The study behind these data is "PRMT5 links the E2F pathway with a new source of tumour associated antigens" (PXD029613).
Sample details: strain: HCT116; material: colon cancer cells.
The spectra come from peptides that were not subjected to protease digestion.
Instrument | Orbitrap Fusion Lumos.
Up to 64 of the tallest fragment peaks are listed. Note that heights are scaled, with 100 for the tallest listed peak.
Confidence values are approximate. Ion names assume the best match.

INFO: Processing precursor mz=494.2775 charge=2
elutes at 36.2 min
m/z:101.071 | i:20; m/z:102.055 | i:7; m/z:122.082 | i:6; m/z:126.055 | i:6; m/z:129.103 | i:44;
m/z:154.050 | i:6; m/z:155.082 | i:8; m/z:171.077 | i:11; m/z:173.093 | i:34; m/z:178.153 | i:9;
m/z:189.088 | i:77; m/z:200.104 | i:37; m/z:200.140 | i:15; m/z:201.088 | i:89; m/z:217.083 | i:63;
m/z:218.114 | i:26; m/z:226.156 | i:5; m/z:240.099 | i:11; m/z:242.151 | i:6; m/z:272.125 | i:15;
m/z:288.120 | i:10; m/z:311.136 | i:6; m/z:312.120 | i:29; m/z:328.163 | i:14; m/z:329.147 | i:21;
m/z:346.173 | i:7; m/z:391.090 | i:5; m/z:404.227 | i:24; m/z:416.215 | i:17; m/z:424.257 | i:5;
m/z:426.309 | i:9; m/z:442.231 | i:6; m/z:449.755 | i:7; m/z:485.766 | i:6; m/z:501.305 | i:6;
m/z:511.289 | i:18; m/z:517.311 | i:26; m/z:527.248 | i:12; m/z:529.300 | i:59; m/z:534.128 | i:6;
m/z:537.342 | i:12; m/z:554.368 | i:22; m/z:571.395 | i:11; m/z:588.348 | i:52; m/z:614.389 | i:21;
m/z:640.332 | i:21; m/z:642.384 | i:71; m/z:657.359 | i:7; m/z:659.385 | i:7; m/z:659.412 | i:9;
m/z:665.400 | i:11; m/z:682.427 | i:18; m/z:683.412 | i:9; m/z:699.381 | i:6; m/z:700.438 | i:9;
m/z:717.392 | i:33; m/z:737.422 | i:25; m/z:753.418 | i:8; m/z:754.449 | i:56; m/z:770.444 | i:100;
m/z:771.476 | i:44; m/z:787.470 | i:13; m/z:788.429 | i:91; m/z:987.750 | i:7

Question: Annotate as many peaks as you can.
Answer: 101.071: Q immonium, 102.055: E immonium, 189.088: a2, 200.104: y2-18, 200.140: AK internal, 201.088: y2-17, 217.083: b2, 218.114: y2, 242.151: IQ internal, 288.120: b3, 328.163: y3-18, 329.147: y3-17, 346.173: y3, 416.215: b4, 426.309: AKII internal, 442.231: y4-17, 449.755: b8(2+), 485.766: precursor-17(2+), 501.305: a5, 511.289: b5-18, 529.300: b5, 614.389: a6, 642.384: b6, 683.412: y6-17, 700.438: y6, 753.418: b7-17, 754.449: y7-17, 770.444: b7, 771.476: y7

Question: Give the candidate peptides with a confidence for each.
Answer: SEAKIIQQA, 0.99
Another precursor seems to contribute: AEAEALARSA (2+), giving 272.125: b3, 404.227: y4, 517.311: y5, 588.348: y6, 717.392: y7, 788.429: y8